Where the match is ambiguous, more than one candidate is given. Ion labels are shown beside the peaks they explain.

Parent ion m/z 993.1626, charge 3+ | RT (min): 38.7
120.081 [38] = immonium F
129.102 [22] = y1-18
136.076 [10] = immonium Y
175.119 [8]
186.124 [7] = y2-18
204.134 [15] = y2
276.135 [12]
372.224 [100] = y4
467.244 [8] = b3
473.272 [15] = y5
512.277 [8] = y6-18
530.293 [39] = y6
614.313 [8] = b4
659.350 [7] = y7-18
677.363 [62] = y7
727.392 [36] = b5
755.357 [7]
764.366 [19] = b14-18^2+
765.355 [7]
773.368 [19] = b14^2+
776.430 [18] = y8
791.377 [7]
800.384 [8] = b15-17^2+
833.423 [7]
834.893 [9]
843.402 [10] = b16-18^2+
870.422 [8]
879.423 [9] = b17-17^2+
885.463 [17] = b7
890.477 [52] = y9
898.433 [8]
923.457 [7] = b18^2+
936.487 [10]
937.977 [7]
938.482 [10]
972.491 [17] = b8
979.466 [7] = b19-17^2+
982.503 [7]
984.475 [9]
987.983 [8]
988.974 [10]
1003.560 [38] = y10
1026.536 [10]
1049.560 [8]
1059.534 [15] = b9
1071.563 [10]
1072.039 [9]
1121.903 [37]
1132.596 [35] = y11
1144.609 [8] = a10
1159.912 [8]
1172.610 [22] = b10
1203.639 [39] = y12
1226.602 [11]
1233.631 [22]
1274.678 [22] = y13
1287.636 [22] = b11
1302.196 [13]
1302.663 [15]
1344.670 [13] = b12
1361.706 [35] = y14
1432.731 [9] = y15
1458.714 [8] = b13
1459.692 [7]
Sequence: YFRFIGTSSLDGNSASAAEINVFGTPAGK
Probability: 0.99
PTMs: none
Formula: C133H201N35O43
Monoisotopic mass: 2976.4618 Da
Mass error: +1.4 ppm
Cleavages seen: 23 of 28
Protein: alpha-L-fucosidase (Amuc_0392, B2UNB9)
Position in protein: 681-709
Measured neutral mass: 2976.466 Da

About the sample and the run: The biological source of the sample is Akkermansia muciniphila ATCC BAA-835. Recorded for this sample: strain: MucT (ATCC BAA-835); material: cells; medium: basal medium; treatment: vehicle control; time: 21 h. Peptides were generated by digestion with trypsin. Recorded with HCD fragmentation (instrument: Orbitrap Exploris 480).